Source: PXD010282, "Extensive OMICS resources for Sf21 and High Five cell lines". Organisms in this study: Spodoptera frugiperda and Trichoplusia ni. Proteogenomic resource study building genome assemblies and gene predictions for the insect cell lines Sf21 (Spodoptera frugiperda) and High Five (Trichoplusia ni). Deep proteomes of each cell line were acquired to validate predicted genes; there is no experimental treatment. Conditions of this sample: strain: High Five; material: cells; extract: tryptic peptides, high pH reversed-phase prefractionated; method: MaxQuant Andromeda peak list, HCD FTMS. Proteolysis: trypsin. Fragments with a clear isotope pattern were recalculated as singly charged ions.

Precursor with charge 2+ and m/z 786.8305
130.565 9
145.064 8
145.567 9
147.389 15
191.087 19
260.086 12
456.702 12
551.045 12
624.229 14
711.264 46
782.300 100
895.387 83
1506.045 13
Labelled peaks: y5 at 624.23 | y6 at 711.26 | y7 at 782.30 | y8 at 895.39 | a2 at 191.09 | internal-SGD at 260.09
Sequence: MSGDSSIIASC[Carbamidomethyl]SDDK - highly likely, 90%
Chemical formula: C60H101N17O28S2
Theoretical neutral mass: 1571.6443 Da
Mass error: +1.3 ppm
Bonds covered: 4 of 14
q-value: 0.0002
Protein: POC1 centriolar protein homolog A-like (LOC113508541, A0A7E5X4X7)
Protein positions: 154-168
Taxon: Trichoplusia ni
Order taken from the database: M1-I7, C11-K15